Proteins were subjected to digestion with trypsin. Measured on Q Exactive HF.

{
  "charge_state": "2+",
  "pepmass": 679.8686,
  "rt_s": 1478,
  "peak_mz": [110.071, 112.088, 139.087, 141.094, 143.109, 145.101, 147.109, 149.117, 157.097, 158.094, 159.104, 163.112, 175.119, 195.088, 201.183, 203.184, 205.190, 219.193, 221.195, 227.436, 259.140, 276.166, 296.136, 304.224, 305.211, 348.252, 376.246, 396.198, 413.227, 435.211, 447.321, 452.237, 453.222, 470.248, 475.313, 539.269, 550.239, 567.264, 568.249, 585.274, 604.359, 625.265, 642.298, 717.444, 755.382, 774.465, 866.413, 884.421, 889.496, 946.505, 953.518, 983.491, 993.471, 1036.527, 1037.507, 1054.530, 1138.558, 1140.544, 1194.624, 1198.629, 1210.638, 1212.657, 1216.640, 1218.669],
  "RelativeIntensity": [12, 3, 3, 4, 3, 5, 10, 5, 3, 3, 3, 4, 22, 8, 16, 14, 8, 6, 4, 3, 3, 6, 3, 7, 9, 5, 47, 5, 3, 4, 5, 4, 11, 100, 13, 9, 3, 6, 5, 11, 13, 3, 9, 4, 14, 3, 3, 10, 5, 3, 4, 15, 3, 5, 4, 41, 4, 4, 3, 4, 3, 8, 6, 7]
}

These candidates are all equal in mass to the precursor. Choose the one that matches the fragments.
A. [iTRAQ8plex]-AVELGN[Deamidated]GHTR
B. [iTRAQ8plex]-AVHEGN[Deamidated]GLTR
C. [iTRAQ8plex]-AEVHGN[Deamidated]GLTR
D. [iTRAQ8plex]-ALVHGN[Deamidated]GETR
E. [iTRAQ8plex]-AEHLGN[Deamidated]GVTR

Choice A, [iTRAQ8plex]-AVELGN[Deamidated]GHTR. b and y ions matched: 16 for A, 6 for B, 6 for C, 4 for D and 4 for E.

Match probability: 0.99
Peak labels: {"110.07": "Imm-H", "112.09": "Imm-R-NH3", "158.09": "y1-NH3+", "175.12": "y1+", "195.09": "int(GH)", "259.14": "y2-NH3+", "276.17": "y2+", "296.14": "int(GHT)", "305.21": "cleaved tag", "348.25": "a1+", "376.25": "b1+", "396.20": "y3-NH3+", "413.23": "y3+", "447.32": "a2+", "452.24": "y4-H2O+", "453.22": "y4-NH3+", "470.25": "y4+", "475.31": "b2+", "567.26": "y5-H2O+", "568.25": "y5-NH3+", "585.27": "y5+", "604.36": "b3+", "625.27": "y6-NH3+", "642.30": "y6+", "717.44": "b4+", "755.38": "y7+", "774.47": "b5+", "866.41": "y8-H2O+", "884.42": "y8+", "889.50": "b6+", "946.51": "b7+", "983.49": "y9+"}